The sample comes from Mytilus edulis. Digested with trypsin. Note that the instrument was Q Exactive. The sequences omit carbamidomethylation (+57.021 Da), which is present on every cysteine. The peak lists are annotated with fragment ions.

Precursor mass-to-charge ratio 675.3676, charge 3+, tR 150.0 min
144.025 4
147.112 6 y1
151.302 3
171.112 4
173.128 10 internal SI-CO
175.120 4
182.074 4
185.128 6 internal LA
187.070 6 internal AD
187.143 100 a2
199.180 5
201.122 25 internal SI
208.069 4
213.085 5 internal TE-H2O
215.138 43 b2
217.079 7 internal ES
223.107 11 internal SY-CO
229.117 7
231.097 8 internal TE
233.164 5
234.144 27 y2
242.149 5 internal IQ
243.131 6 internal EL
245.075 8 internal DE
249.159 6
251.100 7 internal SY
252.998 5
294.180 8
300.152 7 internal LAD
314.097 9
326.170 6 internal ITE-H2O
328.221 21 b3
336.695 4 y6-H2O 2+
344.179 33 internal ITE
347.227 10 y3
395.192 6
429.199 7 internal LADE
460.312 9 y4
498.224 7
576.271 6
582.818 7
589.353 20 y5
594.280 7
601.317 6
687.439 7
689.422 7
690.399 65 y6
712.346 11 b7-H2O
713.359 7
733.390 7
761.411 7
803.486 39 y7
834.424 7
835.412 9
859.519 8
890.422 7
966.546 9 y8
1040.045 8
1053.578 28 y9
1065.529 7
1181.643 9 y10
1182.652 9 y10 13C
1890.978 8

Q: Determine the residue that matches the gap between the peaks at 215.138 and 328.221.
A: The two peaks differ by 113.083; this matches leucine or isoleucine (L/I), residue mass 113.084.

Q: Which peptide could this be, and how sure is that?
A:
1. TILADESIQSYITELLSK [99%]